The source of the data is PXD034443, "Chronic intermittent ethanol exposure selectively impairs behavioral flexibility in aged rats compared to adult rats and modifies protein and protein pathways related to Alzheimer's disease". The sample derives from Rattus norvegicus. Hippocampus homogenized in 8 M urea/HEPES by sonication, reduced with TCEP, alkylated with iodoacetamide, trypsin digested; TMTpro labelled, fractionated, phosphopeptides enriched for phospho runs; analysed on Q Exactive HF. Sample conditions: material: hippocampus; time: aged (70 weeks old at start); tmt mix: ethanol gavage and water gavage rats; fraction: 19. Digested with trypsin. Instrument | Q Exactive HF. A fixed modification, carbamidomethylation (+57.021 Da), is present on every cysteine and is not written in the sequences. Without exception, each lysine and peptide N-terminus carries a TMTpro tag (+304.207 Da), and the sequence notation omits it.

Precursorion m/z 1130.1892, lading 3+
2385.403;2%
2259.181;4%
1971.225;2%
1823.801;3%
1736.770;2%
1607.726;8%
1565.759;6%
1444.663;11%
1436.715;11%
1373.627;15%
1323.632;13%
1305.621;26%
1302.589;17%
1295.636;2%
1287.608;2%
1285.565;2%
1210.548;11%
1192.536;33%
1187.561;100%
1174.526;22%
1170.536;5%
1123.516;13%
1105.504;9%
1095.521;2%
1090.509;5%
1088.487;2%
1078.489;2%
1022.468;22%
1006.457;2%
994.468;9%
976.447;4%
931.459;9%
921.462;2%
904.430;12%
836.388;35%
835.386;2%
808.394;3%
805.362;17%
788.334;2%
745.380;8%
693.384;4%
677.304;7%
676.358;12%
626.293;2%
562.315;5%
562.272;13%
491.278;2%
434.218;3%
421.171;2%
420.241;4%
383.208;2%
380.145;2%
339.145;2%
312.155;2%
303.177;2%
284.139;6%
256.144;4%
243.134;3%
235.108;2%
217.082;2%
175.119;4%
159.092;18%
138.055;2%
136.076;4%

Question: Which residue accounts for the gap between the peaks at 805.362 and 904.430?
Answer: Here the gap is 99.068, a match for valine (V) with its residue mass of 99.068.

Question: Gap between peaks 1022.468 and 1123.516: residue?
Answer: With a residue mass of 101.048, threonine (T) matches the gap of 101.048.

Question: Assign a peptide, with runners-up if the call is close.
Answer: DAANCWTSLLESEYAADPWVQDQMQR
Match probability: 99%
Runners-up: none close

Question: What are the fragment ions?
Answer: Imm-Y at 136.076, Imm-W at 159.092, y1 at 175.119, internal ES at 217.082, internal YA at 235.108, internal LE at 243.134, internal PW-CO at 256.144, internal PW at 284.139, y2 at 303.177, internal SEY at 380.145, internal PWV at 383.208, b1 at 420.241, internal YAAD at 421.171, y3 at 434.218, b2 at 491.278, y4 at 562.272, b3 at 562.315, internal PWVQD at 626.293, b4 at 676.358, y5 at 677.304, y6-NH3 at 788.334, y6 at 805.362, a5 at 808.394, b5 at 836.388, y7 at 904.430, a6 at 994.468, b6 at 1022.468, y8 at 1090.509, a7 at 1095.521, b7-H2O at 1105.504, b7 at 1123.516, y9-NH3 at 1170.536, y9 at 1187.561, b8-H2O at 1192.536, b8 at 1210.548, y10-NH3 at 1285.565, a9 at 1295.636, y10 at 1302.589, b9-H2O at 1305.621, b9 at 1323.632, y11 at 1373.627, b10 at 1436.715, y12 at 1444.663, b11 at 1565.759, y13 at 1607.726, y14 at 1736.770, y15 at 1823.801

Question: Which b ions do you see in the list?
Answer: b1, b2, b3, b4, b5, b6, b7, b8, b9, b10 and b11.

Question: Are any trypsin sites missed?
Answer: No.

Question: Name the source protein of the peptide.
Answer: NudC domain-containing protein 2 (Nudcd2, Q5M823), residues 95 to 120.

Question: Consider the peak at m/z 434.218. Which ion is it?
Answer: Ion y3 is the peak at m/z 434.218: the last 3 residues (MQR), charge 1+.